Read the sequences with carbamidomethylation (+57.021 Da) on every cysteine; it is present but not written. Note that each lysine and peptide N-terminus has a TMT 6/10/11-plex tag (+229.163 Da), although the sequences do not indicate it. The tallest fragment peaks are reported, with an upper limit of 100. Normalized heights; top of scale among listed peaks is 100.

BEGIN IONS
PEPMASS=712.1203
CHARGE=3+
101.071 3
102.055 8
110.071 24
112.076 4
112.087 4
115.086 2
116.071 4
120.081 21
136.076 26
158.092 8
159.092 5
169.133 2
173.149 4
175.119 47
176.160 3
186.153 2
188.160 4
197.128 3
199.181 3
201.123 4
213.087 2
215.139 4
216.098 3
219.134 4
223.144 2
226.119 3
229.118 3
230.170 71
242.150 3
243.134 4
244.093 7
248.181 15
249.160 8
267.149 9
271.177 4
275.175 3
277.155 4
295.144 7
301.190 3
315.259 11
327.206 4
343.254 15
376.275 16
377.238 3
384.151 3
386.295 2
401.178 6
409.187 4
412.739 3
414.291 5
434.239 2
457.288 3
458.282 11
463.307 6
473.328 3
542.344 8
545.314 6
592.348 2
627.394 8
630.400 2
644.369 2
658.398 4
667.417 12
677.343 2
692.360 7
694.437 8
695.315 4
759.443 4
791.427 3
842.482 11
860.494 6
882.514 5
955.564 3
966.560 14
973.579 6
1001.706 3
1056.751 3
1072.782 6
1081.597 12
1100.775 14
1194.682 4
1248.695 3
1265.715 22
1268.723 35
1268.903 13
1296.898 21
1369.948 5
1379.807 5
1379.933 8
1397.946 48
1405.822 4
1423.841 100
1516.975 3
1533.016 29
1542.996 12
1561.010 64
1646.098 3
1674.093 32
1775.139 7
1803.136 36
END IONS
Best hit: KGKVPVTYLELLS
Posterior probability: 0.99
Monoisotopic mass: 2133.3382 Da; Error: +0.4 ppm; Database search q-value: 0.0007; Neutral mass: 2133.339 Da; Order not fixed by the main ion series: K1-K3, P5-V6, L12-S13
Peak annotations:
102.055  imm E
136.076  imm Y
201.123  y2-H2O
219.134  y2
230.170  cleaved tag
1001.706  b3
1072.782  a4
1100.775  b4
1268.903  a6
1296.898  b6
1369.948  a7
1379.933  b7-H2O
1397.946  b7
1533.016  a8
1542.996  b8-H2O
1561.010  b8
1646.098  a9
1674.093  b9
1775.139  a10
1803.136  b10

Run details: Organism: Homo sapiens. Recorded for this sample: material: esophageal biopsy; multiplexed: Barrett's esophagus, paired adjacent normal and non-Barrett's control biopsies. Proteins were subjected to digestion with trypsin. Measured on Q Exactive HF-X. These are deconvoluted peaks, so an ion of higher charge, the precursor included, can appear at its 1+ m/z.